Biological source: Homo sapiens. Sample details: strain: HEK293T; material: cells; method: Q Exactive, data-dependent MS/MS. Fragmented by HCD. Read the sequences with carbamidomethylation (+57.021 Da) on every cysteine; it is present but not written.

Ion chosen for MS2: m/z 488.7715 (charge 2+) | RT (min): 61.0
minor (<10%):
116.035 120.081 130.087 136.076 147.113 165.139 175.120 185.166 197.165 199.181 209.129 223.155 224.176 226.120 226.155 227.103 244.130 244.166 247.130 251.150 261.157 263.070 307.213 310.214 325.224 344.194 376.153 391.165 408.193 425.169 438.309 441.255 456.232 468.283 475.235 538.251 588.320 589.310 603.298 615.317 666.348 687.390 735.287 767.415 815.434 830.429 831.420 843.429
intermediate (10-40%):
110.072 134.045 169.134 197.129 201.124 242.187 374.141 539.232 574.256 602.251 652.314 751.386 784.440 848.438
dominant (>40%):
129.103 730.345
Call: KPVLMM[Oxidation]NK
Estimated probability: 98%
Mods: oxidation on M6
Source protein: Elongation factor 2 (EEF2, P13639)
Position in protein: 152-159
Species: Homo sapiens
Neutral mass: 975.528 Da
Residues the ladder does not order: none
Marked peaks:
129.103 → y1-H2O
130.087 → y1-NH3
147.113 → y1
209.129 → b2-NH3
226.155 → b2
244.130 → y2-NH3
261.157 → y2
307.213 → b3-H2O
310.214 → internal-PVL
325.224 → b3
344.194 → y3-CH4SO
391.165 → y3-NH3
408.193 → y3
438.309 → b4
441.255 → internal-PVLM
475.235 → y4-CH4SO
539.232 → y4
588.320 → y5-CH4SO
652.314 → y5
687.390 → y6-CH4SO
751.386 → y6
784.440 → y7-CH4SO
830.429 → b7
831.420 → y7-NH3
848.438 → y7